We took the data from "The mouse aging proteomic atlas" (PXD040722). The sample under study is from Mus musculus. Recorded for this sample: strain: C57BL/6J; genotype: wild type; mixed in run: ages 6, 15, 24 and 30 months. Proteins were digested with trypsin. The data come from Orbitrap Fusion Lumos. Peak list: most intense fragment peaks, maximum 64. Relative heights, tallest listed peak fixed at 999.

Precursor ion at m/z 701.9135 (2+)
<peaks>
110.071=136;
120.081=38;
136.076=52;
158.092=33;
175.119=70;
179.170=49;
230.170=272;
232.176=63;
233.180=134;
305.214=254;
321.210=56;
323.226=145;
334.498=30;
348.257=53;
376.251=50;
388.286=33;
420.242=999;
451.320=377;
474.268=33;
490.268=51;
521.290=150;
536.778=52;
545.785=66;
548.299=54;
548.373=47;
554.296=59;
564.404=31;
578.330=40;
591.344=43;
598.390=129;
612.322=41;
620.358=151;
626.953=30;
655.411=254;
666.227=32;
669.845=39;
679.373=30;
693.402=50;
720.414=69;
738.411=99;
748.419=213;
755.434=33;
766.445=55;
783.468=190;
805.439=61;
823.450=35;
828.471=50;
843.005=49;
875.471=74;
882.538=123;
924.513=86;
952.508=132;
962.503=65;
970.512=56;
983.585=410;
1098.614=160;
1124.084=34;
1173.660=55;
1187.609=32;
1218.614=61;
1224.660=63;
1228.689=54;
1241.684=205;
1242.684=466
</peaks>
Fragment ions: 120.081 Imm-F | 305.214 tag ion | 420.242 b1 | 451.320 y1 | 521.290 b2 | 598.390 y2 | 620.358 b3 | 655.411 y3 | 693.402 precursor-NH3++ | 748.419 b4 | 766.445 y4-NH3 | 783.468 y4 | 805.439 b5 | 882.538 y5 | 924.513 a6 | 952.508 b6 | 983.585 y6
First choice: [TMTpro]-N[Deamidated]TVQGFK[TMTpro]
Chance of being right: 99%
Mods: a TMTpro tag on the N-terminus, deamidation on N1 and a TMTpro tag on K7; Monoisotopic mass: 1401.8113 Da; Error: +0.8 ppm; Intensity explained: 51%; Bond coverage: 6 of 6; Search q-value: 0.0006; Protein match: Heat shock 70 kDa protein 4 (Hspa4, Q61316); Position in protein: 62-68; Neutral mass: 1401.812 Da